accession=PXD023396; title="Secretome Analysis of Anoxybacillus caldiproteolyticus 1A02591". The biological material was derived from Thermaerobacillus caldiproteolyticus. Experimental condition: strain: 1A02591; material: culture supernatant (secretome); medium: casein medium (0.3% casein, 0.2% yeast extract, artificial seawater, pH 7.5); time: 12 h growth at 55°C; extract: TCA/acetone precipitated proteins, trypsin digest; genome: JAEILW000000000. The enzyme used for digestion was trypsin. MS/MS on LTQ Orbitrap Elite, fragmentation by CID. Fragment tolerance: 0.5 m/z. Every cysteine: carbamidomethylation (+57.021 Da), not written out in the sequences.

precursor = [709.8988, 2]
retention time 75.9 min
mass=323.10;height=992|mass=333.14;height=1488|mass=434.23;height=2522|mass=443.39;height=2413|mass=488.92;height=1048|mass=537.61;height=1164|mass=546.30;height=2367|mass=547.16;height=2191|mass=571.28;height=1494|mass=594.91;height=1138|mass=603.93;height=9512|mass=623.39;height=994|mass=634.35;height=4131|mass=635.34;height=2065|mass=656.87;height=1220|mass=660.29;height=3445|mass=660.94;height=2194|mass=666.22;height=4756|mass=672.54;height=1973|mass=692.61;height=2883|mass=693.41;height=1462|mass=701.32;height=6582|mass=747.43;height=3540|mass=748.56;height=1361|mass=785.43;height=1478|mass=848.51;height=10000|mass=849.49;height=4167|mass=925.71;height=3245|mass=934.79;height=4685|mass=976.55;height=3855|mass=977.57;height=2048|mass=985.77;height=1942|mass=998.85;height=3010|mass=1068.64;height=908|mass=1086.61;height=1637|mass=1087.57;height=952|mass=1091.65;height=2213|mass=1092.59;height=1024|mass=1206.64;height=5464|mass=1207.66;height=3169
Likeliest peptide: VIDDKTLSITWK (99%)
Mods: none; Formula: C65H107N15O20; Error: +1.0 ppm; Matched intensity: 71%; Bond coverage: 9 of 11; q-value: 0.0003; Source protein: Peptide/nickel transport system substrate-binding protein (HNR31_003217, A0A7W0C114); Protein's organism: Thermaerobacillus caldiproteolyticus; Observed mass: 1417.783 Da; Order not fixed by the main ion series: S8-I9, W11-K12
Matched peaks:
333.14 y2
434.23 y3
443.39 b4
488.92 y8^2
546.30 y9^2
571.28 b5
594.91 y10-H2O^2
603.93 y10^2
634.35 y5
635.34 y5+i
660.29 y11^2
701.32 precursor-H2O^2
747.43 y6
748.56 y6+i
785.43 b7
848.51 y7
849.49 y7+i
976.55 y8
977.57 y8+i
1068.64 b10-H2O
1086.61 b10
1087.57 b10+i
1091.65 y9
1092.59 y9+i
1206.64 y10
1207.66 y10+i